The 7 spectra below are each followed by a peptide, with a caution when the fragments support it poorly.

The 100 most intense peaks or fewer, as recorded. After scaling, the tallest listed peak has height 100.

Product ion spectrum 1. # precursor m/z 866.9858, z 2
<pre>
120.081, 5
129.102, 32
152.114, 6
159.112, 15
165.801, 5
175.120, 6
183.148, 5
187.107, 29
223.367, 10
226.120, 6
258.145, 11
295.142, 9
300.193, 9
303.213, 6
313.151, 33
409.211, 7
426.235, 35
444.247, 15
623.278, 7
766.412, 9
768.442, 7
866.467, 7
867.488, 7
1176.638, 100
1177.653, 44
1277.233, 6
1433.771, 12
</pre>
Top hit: SVISGIPAKNPLFFDK
Estimated confidence: 90%
PTMs: none
Monoisotopic mass: 1731.9560 Da
Intensity explained: 65%
Backbone bonds with an ion: 6 of 15
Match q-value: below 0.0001
Protein: Uncharacterized protein (NVIE_009100, A0A060HIJ1)
Identified fragments: 120.08 immonium F, 129.10 y1-H2O+, 159.11 a2+, 187.11 b2+, 258.15 int(ISG), 295.14 int(FF), 300.19 b3+, 409.21 y3+, 426.24 b5-H2O+, 444.25 b5+, 766.41 y6+, 1176.64 y10+, 1433.77 y13+

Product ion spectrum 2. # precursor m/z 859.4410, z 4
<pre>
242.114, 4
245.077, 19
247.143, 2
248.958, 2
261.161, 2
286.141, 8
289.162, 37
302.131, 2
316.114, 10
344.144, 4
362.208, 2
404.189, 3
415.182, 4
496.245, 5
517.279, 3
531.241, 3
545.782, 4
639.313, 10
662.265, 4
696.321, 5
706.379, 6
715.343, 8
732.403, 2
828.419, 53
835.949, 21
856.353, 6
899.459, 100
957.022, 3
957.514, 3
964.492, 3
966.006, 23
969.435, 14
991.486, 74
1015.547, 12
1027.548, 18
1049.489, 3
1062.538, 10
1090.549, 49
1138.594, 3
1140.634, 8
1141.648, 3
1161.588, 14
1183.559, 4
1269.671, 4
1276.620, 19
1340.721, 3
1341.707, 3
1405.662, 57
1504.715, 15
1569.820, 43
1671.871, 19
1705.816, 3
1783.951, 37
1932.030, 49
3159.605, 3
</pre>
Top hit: NISRDELYVADEVFLTGTAAEIKPVGEIDNR
Estimated confidence: 99%
PTMs: none
Monoisotopic mass: 3433.7365 Da
Intensity explained: 81%
Backbone bonds with an ion: 20 of 30
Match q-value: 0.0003
Protein: Branched-chain-amino-acid aminotransferase (ilvE2, A0A060HII9)
Identified fragments: 245.08 int(DE), 247.14 int(VF), 261.16 int(FL), 286.14 int(VAD), 289.16 y2+, 316.11 int(ADE), 344.14 int(DEV), 362.21 int(FLT), 404.19 y3+, 415.18 int(VADE), 496.25 b8++, 517.28 y4+, 545.78 b9++, 706.38 y13++, 715.34 b6+, 828.42 b7+, 835.95 y16++, 899.46 y8+, 957.02 y18-H2O++, 966.01 y18++, 991.49 b8+, 1015.55 y19++, 1027.55 y9+, 1090.55 b9+, 1140.63 y10+, 1161.59 b10+, 1269.67 y11+, 1276.62 b11+, 1340.72 y12+, 1405.66 b12+, 1504.72 b13+, 1569.82 y15+, 1783.95 y17+

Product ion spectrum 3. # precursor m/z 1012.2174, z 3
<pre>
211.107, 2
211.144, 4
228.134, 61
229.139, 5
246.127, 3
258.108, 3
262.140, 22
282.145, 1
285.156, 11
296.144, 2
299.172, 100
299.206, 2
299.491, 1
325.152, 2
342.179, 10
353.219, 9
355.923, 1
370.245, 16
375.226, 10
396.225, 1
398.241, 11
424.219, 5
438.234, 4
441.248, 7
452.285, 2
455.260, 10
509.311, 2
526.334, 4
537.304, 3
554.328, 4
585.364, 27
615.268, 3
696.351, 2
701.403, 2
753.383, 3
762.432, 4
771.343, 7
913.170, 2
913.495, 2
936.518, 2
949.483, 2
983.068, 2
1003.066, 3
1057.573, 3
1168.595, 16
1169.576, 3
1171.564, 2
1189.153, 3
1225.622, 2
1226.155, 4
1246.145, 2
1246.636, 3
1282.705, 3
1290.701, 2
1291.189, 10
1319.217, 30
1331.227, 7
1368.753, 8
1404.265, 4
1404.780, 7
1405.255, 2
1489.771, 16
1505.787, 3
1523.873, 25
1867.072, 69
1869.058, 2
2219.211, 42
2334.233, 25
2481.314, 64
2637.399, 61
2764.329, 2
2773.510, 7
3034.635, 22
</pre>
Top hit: INAVGVFDGGTHPFVGPVTTRVEVPLIDK
Estimated confidence: 90%
PTMs: none
Monoisotopic mass: 3033.6288 Da
Intensity explained: 84%
Backbone bonds with an ion: 12 of 28
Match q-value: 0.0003
Protein: Translation initiation factor 5A (eIF-5A, A0A060HQQ8)
Identified fragments: 211.11 b2-NH3+, 211.14 int(PL), 228.13 b2+, 229.14 b2+ isotope, 262.14 y2+, 282.15 b3-NH3+, 285.16 int(NAV), 299.17 b3+, 342.18 int(NAVG), 353.22 int(VGPV), 370.25 a4+, 375.23 y3+, 398.24 b4+, 438.23 b5-NH3+, 455.26 b5+, 526.33 a6+, 537.30 b6-NH3+, 554.33 b6+, 585.36 y5+, 701.40 b7+, 762.43 y14++, 1168.60 b12+, 1225.62 b24++, 1290.70 y24++, 1319.22 y25++, 1368.75 y26++, 1404.27 y27++, 1523.87 y14+, 1867.07 y17+, 2219.21 y21+, 2334.23 y22+, 2481.31 y23+, 2637.40 y25+, 2773.51 b27+, 3034.64 precursor+

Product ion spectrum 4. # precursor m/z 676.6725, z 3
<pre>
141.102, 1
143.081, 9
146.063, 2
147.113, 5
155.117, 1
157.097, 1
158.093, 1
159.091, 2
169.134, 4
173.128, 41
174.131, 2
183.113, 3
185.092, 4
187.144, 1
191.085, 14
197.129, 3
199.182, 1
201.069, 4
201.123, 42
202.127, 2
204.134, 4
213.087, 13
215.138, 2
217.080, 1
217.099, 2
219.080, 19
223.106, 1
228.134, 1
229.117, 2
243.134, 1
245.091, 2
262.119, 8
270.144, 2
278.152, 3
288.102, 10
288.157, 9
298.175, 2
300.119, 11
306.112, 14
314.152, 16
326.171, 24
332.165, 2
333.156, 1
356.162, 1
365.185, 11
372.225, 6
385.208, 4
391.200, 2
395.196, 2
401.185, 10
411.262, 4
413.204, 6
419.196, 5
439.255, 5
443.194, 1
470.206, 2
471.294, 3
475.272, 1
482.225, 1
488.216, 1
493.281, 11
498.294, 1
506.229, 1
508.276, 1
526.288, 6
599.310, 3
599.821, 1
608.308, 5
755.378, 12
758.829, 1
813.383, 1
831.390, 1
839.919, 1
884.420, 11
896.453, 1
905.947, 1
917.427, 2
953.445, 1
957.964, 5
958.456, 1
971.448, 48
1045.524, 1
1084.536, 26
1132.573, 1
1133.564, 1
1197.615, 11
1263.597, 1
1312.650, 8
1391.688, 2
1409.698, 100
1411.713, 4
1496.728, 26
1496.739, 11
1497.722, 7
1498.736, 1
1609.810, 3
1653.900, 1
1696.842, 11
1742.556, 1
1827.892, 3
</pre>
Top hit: ISMSLSPDLLSEFDKSMK
Estimated confidence: 99%
PTMs: none
Monoisotopic mass: 2026.9955 Da
Intensity explained: 85%
Backbone bonds with an ion: 17 of 17
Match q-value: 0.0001
Protein: Putative nickel-responsive regulator (NVIE_014970, A0A060HQC0)
Identified fragments: 147.11 y1+, 157.10 int(SP-CO), 173.13 a2+, 174.13 a2+ isotope, 183.11 b2-H2O+, 185.09 int(SP), 191.09 int(SM-CO), 201.07 int(SM-H2O), 201.12 b2+, 202.13 b2+ isotope, 213.09 int(PD), 217.08 int(SE), 219.08 int(SM), 229.12 int(DL), 270.14 int(SLS-H2O), 278.15 y2+, 288.10 int(SMS-H2O), 288.16 int(SLS), 298.18 int(LSP), 300.12 int(SPD), 306.11 int(SMS), 314.15 b3-H2O+, 326.17 int(PDL), 332.17 b3+, 365.19 y3+, 385.21 int(SLSP), 391.20 a4+, 401.19 b4-H2O+, 413.20 int(LSPD), 419.20 b4+, 439.26 int(PDLL), 475.27 y4-H2O+, 493.28 y4+, 526.29 int(PDLLS), 599.31 y10++, 608.31 y5+, 755.38 y6+, 813.38 b8-H2O+, 831.39 b8+, 839.92 y15-H2O++, 884.42 y7+, 953.45 y8-H2O+, 957.96 y17++, 971.45 y8+, 1084.54 y9+, 1197.62 y10+, 1312.65 y11+, 1391.69 y12-H2O+, 1409.70 y12+, 1496.73 y13+, 1497.72 y13+ isotope, 1498.74 y13+ 2nd isotope, 1609.81 y14+, 1696.84 y15+, 1827.89 y16+

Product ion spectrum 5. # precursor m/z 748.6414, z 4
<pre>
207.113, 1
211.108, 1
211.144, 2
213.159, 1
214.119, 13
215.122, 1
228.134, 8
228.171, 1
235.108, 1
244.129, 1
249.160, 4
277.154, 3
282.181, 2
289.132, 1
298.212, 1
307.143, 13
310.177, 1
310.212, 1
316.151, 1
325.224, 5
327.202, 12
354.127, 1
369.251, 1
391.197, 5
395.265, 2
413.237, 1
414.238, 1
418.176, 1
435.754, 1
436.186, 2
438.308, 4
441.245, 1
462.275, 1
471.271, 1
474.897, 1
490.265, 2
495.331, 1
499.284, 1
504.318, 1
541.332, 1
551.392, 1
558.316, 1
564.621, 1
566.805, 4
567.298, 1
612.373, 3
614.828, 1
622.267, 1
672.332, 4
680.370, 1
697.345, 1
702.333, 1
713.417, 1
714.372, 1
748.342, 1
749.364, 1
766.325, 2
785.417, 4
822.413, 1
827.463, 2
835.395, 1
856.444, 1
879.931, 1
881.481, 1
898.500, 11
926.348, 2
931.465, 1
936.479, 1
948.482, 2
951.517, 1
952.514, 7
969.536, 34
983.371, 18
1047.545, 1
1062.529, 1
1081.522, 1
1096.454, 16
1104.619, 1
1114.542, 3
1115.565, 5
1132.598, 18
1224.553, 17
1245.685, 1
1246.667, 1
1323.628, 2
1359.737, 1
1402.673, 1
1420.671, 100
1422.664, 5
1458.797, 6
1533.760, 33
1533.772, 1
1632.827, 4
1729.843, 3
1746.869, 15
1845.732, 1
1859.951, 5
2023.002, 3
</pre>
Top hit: LAIDKATNAAYLNVIPVKLGC(+57.02)GSWEC(+57.02)K
Estimated confidence: 99%
PTMs: carbamidomethylation on C21 and carbamidomethylation on C26
Monoisotopic mass: 2990.5358 Da
Intensity explained: 90%
Backbone bonds with an ion: 23 of 26
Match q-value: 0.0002
Protein: Small ribosomal subunit protein uS5 (rps5p, A0A060HQ02)
Identified fragments: 207.11 int(AY-CO), 211.14 int(IP), 213.16 int(VI), 214.12 int(NV), 215.12 int(NV) isotope, 228.13 int(LN), 228.17 int(VK), 235.11 int(AY), 244.13 int(DK), 249.16 int(YL-CO), 277.15 int(YL), 289.13 y2-H2O+, 298.21 b3+, 307.14 y2+, 310.21 int(VIP), 325.22 int(PVK), 327.20 int(LNV), 391.20 int(YLN), 413.24 b4+, 414.24 b8++, 418.18 y3-H2O+, 436.19 y3+, 438.31 int(IPVK), 441.25 b9-NH3++, 490.27 int(YLNV), 495.33 int(PVKLG), 541.33 b5+, 566.81 b11++, 612.37 b6+, 614.83 b12-NH3++, 622.27 y4+, 680.37 b13++, 702.33 y12-NH3++, 713.42 b7+, 766.33 y6+, 827.46 b8+, 881.48 b9-NH3+, 898.50 b9+, 926.35 y7+, 936.48 y25+++, 951.52 b10-H2O+, 952.51 b10-NH3+, 969.54 b10+, 983.37 y8+, 1096.45 y9+, 1104.62 b21-H2O++, 1115.57 b11-NH3+, 1132.60 b11+, 1224.55 y10+, 1245.69 b12+, 1323.63 y11+, 1359.74 b13+, 1402.67 y12-H2O+, 1420.67 y12+, 1458.80 b14+, 1533.76 y13+, 1632.83 y14+, 1729.84 y15-NH3+, 1746.87 y15+, 1859.95 y16+, 2023.00 y17+

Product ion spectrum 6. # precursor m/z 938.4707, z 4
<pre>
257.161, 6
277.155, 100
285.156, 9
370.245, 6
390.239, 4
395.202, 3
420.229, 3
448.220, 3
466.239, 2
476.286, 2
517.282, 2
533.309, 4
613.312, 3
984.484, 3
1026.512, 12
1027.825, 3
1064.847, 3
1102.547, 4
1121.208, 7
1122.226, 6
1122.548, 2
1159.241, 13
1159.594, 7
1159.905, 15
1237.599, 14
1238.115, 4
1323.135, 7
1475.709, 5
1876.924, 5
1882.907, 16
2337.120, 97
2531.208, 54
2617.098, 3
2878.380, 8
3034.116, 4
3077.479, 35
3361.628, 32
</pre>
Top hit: IYLGGGLGAASFIGHPLEDFTPEDRVLSTC(+57.02)MATVR
Estimated confidence: 90%
PTMs: carbamidomethylation on C30
Monoisotopic mass: 3749.8546 Da
Intensity explained: 81%
Backbone bonds with an ion: 10 of 34
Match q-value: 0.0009
Protein: Putative ferredoxin-dependent sulfite reductase (sir, A0A060HMR1)
Identified fragments: 257.16 y2-NH3+, 277.16 b2+, 285.16 int(LGGG), 390.24 b3+, 1026.51 y28+++, 1102.55 b31+++, 1121.21 y32+++, 1159.91 b33+++, 1237.60 y21++, 1882.91 y16+, 2337.12 y20+, 2531.21 y22+, 2878.38 y25+, 3077.48 y28+, 3361.63 y32+

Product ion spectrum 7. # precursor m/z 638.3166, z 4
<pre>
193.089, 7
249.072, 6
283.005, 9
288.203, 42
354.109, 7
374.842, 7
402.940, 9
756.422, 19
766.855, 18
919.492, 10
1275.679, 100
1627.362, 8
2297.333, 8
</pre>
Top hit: KLVETGGAYVC(+57.02)TC(+57.02)SQDKIHDLR
Estimated confidence: 60%
Identified fragments: 288.20 y2+, 756.42 b8+, 766.86 y12++, 919.49 b9+

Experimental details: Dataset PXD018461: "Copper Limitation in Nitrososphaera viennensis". Organism: Nitrososphaera viennensis EN76. Digestion: trypsin. Tandem mass spectra were obtained on Q Exactive Plus. Fragment m/z values are singly charged equivalents where a charge could be assigned, and as recorded otherwise.